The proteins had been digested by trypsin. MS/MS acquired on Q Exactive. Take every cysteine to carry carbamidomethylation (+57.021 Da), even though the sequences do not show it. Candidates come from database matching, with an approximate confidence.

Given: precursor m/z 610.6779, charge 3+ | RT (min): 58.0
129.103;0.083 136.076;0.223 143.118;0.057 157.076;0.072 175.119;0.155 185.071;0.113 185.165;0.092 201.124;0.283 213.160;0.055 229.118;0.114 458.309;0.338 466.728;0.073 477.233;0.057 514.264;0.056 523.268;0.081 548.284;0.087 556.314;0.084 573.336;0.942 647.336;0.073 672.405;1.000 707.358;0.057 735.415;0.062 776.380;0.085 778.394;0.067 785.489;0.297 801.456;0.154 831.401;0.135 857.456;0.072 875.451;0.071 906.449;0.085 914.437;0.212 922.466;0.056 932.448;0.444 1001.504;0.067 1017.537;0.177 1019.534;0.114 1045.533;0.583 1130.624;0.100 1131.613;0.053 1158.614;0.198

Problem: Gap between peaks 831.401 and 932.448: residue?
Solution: The match is threonine (T): gap 101.047, residue mass 101.048.

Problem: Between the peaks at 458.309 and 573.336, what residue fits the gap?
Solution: The residue mass of asparagine (N) with deamidation is 115.027, which matches the gap of 115.027.

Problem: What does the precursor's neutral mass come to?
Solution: 1829.012 Da = 3 × (m/z − 1.00728).

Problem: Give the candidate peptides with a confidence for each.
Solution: {"DLYRPGETLIVN[Deamidated]GLLR": "firm"}

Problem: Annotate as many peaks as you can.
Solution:
136.076 → immonium Y
175.119 → y1
185.165 → internal IV-CO
201.124 → a2
213.160 → internal IV
229.118 → b2
458.309 → y4
466.728 → b8 2+
514.264 → b9-H2O 2+
523.268 → b9 2+
548.284 → b4
556.314 → y5-NH3
573.336 → y5
672.405 → y6
785.489 → y7
801.456 → y14 2+
831.401 → b7
914.437 → b8-H2O
932.448 → b8
1017.537 → a9
1045.533 → b9
1130.624 → a10
1131.613 → a10 isotope
1158.614 → b10